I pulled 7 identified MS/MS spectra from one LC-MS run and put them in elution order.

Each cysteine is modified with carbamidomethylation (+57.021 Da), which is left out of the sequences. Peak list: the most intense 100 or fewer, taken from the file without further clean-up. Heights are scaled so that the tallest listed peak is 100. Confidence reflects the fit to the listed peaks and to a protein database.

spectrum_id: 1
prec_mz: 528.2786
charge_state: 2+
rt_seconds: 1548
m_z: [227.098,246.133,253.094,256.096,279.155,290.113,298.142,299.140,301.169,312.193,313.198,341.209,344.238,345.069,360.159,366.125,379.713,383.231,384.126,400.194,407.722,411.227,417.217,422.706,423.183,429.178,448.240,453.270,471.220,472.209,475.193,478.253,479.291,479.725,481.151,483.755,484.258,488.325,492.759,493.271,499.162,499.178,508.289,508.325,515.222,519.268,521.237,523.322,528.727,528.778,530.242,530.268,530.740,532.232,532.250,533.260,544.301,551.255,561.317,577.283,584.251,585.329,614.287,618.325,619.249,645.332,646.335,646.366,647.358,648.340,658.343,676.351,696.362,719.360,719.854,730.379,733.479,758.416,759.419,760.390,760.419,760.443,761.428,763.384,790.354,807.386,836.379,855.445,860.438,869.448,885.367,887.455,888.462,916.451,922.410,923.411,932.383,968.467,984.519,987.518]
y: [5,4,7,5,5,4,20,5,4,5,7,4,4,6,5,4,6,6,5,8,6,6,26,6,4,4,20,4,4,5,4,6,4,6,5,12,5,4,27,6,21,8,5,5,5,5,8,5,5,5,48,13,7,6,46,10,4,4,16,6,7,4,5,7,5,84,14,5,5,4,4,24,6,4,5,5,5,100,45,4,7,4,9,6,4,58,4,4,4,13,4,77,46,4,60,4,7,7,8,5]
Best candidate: APELLDQNR, probability 0.99
Modifications: none
Formula: C44H74N14O16
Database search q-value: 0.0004
Annotated peaks:
298.14 → b3
379.71 → y6^2
383.23 → a4
400.19 → y3-NH3
411.23 → b4
417.22 → y3
453.27 → PELL internal
471.22 → LDQN internal
483.76 → y8-H2O^2
484.26 → y8-H2O^2 iso1
492.76 → y8^2
515.22 → y4-NH3
519.27 → prec-H2O^2
532.25 → y4
645.33 → y5
646.34 → y5 iso1
696.36 → PELLDQ internal
758.42 → y6
759.42 → y6 iso1
760.42 → y6 iso2
869.45 → y7-H2O
887.46 → y7
888.46 → y7 iso1
984.52 → y8

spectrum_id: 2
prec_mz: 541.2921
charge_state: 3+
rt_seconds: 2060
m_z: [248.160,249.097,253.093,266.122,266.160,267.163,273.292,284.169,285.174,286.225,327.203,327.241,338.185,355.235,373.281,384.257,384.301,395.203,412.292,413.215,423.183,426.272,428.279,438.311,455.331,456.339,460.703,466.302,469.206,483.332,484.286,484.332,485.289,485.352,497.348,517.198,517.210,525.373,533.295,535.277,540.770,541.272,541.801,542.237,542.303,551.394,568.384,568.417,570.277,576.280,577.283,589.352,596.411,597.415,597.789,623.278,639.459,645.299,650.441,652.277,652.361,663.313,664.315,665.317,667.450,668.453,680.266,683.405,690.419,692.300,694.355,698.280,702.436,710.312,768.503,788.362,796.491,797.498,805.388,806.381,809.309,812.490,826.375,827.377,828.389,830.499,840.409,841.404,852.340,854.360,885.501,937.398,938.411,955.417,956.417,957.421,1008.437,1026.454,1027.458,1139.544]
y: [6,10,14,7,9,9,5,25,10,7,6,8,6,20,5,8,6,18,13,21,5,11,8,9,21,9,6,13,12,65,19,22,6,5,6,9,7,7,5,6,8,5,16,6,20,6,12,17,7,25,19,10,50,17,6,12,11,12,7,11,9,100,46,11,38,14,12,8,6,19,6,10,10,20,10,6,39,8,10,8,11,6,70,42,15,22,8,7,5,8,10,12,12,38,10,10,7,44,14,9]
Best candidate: KIAVALAEYSYEHK, probability 0.99
Modifications: none
Formula: C75H116N18O22
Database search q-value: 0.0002
Annotated peaks:
266.16 → y2-H2O
284.17 → y2
285.17 → y2 iso1
355.24 → IAVA internal
384.30 → a4
395.20 → y3-H2O
412.29 → b4
413.22 → y3
466.30 → b5-NH3
469.21 → y7-H2O^2
483.33 → b5
484.33 → b5 iso1
568.42 → a6
570.28 → y9^2
576.28 → y4
577.28 → y4 iso1
596.41 → b6
597.42 → b6 iso1
639.46 → a7
645.30 → y5-H2O
663.31 → y5
664.32 → y5 iso1
665.32 → y5 iso2
667.45 → b7
668.45 → b7 iso1
768.50 → a8
796.49 → b8
797.50 → b8 iso1
826.38 → y6
827.38 → y6 iso1
937.40 → y7-H2O
955.42 → y7
956.42 → y7 iso1
957.42 → y7 iso2
1008.44 → y8-H2O
1026.45 → y8
1027.46 → y8 iso1
1139.54 → y9

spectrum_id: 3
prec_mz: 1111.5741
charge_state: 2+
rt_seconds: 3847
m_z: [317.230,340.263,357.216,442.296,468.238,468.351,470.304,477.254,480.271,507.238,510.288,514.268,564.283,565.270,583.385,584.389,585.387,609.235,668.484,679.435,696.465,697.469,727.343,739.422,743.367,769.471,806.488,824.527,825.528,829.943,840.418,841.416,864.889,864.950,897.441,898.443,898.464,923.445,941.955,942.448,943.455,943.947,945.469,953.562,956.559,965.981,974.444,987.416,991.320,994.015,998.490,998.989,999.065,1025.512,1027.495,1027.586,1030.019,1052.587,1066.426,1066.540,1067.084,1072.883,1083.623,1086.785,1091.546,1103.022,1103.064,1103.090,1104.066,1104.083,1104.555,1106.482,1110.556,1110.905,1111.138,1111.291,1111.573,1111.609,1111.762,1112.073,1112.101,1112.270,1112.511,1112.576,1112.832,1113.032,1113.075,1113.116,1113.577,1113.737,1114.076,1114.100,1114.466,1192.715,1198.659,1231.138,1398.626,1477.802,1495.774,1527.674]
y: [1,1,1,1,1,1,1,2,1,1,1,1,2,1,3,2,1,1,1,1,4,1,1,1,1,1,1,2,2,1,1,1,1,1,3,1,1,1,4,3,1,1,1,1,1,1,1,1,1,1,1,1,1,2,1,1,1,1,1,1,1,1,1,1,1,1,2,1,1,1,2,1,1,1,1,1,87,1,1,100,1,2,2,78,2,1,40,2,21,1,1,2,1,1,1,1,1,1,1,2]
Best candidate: LIIKDINEEDQALYSCVAK, probability 0.99
Modifications: only the fixed ones
Formula: C97H160N24O33S
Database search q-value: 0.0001
Annotated peaks:
340.26 → b3
357.22 → IKD internal
468.35 → b4
477.25 → y4
564.28 → y5
583.39 → b5
584.39 → b5 iso1
585.39 → b5 iso2
679.44 → b6-NH3
696.47 → b6
697.47 → b6 iso1
727.34 → y6
829.94 → b14^2
840.42 → y7
864.95 → b15-NH3^2
941.96 → y16^2
942.45 → y16^2 iso1
994.02 → b17-H2O^2
998.49 → y17^2
998.99 → y17^2 iso1
1030.02 → b18-NH3^2
1103.06 → prec-NH3^2
1111.57 → prec^2
1112.07 → prec^2 iso1
1477.80 → b13-H2O
1495.77 → b13

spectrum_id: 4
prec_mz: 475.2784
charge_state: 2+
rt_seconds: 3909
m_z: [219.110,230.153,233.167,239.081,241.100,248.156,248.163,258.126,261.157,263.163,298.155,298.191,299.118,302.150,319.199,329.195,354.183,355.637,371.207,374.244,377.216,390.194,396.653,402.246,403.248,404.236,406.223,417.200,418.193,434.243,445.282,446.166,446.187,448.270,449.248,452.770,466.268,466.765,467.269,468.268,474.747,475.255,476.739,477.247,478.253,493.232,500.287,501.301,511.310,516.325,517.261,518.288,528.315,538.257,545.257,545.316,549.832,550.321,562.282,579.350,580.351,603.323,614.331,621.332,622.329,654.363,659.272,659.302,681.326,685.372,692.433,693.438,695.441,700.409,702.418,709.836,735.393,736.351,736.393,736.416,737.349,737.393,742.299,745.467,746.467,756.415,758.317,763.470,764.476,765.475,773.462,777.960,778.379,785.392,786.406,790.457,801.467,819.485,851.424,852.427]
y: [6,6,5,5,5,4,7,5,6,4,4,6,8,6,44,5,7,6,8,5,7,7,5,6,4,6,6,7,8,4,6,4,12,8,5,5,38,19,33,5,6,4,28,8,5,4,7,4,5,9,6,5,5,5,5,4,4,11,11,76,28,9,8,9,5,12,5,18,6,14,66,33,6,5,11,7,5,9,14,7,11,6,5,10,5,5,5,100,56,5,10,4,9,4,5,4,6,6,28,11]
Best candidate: WAILFATK, probability 0.99
Modifications: none
Formula: C48H72N10O10
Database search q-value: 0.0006
Annotated peaks:
230.15 → y2-H2O
248.16 → y2
258.13 → b2
319.20 → y3
371.21 → b3
374.24 → ILF internal
445.28 → AILF internal
449.25 → y4-NH3
466.27 → y4
579.35 → y5
580.35 → y5 iso1
692.43 → y6
693.44 → y6 iso1
745.47 → y7-H2O
746.47 → y7-H2O iso1
763.47 → y7
764.48 → y7 iso1
765.48 → y7 iso2

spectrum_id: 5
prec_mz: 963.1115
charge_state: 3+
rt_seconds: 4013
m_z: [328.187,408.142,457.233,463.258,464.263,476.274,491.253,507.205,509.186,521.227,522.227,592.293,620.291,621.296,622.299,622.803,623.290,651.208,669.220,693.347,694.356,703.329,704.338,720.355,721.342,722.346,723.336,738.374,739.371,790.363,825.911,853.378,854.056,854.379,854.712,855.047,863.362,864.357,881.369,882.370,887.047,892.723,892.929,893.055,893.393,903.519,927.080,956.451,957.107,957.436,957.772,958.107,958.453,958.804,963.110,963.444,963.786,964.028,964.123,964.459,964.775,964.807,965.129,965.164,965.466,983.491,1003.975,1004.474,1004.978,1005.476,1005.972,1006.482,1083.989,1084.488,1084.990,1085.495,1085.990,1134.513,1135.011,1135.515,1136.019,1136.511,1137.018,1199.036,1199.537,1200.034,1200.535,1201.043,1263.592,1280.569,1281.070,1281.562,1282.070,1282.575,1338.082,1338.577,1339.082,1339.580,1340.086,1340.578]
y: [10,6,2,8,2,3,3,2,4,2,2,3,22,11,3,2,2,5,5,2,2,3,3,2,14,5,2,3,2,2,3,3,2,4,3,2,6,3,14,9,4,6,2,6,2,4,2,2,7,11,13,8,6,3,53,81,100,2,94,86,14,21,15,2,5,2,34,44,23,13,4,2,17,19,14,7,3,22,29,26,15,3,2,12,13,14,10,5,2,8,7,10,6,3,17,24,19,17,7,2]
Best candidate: LVDYETCPQM(ox)DETCPEADKLDITK, probability 0.90
Modifications: oxidation on M10
Formula: C120H191N29O47S3
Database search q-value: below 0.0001
Annotated peaks:
328.19 → b3
408.14 → DYE internal
463.26 → a4
464.26 → a4 iso1
476.27 → y4
491.25 → b4
620.29 → b5
621.30 → b5 iso1
622.30 → b5 iso2
693.35 → a6
703.33 → b6-H2O
721.34 → b6
722.35 → b6 iso1
853.38 → a7
863.36 → b7-H2O
881.37 → b7
882.37 → b7 iso1
903.52 → y8
957.11 → prec-H2O^3
957.44 → prec-H2O^3 iso1
957.77 → prec-H2O^3 iso2
958.11 → prec-H2O^3 iso3
1003.98 → y17^2
1004.47 → y17^2 iso1
1004.98 → y17^2 iso2
1005.48 → y17^2 iso3
1083.99 → y18^2
1084.49 → y18^2 iso1
1084.99 → y18^2 iso2
1085.50 → y18^2 iso3
1134.51 → y19^2
1135.01 → y19^2 iso1
1135.52 → y19^2 iso2
1136.02 → y19^2 iso3
1199.04 → y20^2
1199.54 → y20^2 iso1
1200.03 → y20^2 iso2
1200.54 → y20^2 iso3
1280.57 → y21^2
1281.07 → y21^2 iso1
1281.56 → y21^2 iso2
1282.07 → y21^2 iso3
1338.08 → y22^2
1338.58 → y22^2 iso1
1339.08 → y22^2 iso2
1339.58 → y22^2 iso3

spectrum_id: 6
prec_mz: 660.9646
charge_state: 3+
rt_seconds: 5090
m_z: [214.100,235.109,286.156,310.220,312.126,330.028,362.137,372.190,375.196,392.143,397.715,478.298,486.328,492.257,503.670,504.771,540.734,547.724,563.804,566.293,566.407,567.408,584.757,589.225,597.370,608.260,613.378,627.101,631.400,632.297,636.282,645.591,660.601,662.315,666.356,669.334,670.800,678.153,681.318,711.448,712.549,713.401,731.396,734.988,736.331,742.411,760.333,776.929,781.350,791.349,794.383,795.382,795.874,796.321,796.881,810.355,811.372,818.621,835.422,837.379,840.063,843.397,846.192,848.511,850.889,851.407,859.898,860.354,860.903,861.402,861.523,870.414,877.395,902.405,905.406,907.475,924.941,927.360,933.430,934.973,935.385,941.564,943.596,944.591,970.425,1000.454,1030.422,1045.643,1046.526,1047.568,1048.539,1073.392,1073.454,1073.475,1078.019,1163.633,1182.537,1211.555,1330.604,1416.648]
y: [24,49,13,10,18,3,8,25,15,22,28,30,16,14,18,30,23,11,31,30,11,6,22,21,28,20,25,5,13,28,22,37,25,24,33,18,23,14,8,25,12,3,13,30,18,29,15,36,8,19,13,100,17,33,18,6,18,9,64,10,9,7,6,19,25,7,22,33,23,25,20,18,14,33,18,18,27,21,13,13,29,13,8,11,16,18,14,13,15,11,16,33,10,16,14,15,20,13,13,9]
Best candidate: DFEFIEKFDEDYIDR, probability 0.98
Modifications: none
Formula: C91H125N19O31
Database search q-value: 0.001
Annotated peaks:
235.11 → a2
392.14 → b3
566.29 → y4
681.32 → y5
781.35 → b6
795.38 → y12^2
810.36 → y6
837.38 → b13-H2O^2
850.89 → y13-H2O^2
859.90 → y13^2
933.43 → y14^2
1182.54 → y9-H2O

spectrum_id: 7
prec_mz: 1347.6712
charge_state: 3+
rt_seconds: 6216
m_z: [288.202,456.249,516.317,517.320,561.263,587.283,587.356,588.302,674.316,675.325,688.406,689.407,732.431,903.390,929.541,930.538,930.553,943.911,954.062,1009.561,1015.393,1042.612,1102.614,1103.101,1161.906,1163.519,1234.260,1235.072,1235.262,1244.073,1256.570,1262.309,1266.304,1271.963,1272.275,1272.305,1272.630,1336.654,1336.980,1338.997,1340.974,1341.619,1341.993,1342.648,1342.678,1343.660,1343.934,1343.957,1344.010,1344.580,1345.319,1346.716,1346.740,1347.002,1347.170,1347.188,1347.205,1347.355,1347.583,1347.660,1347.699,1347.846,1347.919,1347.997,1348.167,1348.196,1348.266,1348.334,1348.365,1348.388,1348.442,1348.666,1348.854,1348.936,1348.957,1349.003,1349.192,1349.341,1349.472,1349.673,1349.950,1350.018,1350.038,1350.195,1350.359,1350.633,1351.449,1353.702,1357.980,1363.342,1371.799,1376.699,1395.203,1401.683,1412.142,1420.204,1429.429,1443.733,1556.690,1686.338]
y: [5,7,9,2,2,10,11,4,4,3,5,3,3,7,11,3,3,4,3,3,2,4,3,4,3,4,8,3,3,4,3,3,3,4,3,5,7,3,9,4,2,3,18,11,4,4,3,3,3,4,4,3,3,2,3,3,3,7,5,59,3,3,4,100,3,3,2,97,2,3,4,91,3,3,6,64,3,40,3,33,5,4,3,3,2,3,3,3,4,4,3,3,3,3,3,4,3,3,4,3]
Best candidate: DILKMSNDEIADTFDEWNKGTLDSFLIQITADILR, probability 0.90
Modifications: none
Formula: C179H282N44O60S
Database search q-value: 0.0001
Annotated peaks:
288.20 → y2
516.32 → y4
517.32 → y4 iso1
587.36 → y5
688.41 → y6
689.41 → y6 iso1
929.54 → y8
930.54 → y8 iso1
1009.56 → y18^2
1042.61 → y9
1102.61 → y19^2
1341.99 → prec-NH3^3
1371.80 → y12-H2O

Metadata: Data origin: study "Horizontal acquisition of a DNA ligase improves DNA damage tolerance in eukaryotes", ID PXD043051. Source organism: Adineta vaga. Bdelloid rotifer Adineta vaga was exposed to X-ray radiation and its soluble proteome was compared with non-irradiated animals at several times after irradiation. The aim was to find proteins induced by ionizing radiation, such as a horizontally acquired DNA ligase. Recorded for this sample: material: whole animal soluble protein extract. The protease used was trypsin. MS instrument: timsTOF Pro.